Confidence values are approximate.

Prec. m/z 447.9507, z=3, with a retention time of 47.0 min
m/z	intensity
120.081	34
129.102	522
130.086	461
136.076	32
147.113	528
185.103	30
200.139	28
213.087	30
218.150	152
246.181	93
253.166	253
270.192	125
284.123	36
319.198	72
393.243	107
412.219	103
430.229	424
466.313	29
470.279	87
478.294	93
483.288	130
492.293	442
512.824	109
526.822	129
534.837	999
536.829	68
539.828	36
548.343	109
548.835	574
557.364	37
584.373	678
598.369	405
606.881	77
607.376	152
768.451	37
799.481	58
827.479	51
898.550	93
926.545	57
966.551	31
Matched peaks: 129.102 y1-H2O | 130.086 y1-NH3 | 136.076 immonium Y | 147.113 y1 | 246.181 y2 | 253.166 b2-NH3 | 270.192 b2 | 393.243 b6^2 | 466.313 b4 | 483.288 b8-H2O^2 | 492.293 b8^2 | 536.829 y9^2 | 539.828 b9-H2O^2 | 548.835 b9^2 | 557.364 y5 | 598.369 b10^2 | 768.451 b6-NH3 | 966.551 b8-NH3
Ranked matches: {"IRPVYRPTIVK": "99%"}
PTMs: none
Chemical formula: C63H108N18O14
Precursor error: +0.8 ppm
Share of listed intensity explained: 52%
Bond coverage: 6 of 10
Source protein: 60S ribosomal protein L32 (LOC113505587, A0A7E5WVI9)
Taxon: Trichoplusia ni
Precursor neutral mass: 1340.830 Da
Order taken from the database: I1-R2, P3-V4, Y5-R6, P7-T8

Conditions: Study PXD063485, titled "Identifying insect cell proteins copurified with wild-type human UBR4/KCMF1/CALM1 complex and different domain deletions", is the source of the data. Material from Trichoplusia ni was analysed. The sample: strain: High Five cells; material: purified recombinant human UBR4/KCMF1/CALM1 complex with copurified insect proteins; extract: HisTrap affinity and size-exclusion purification. Enzyme: trypsin. Spectra were recorded on Orbitrap Exploris 480 using HCD fragmentation.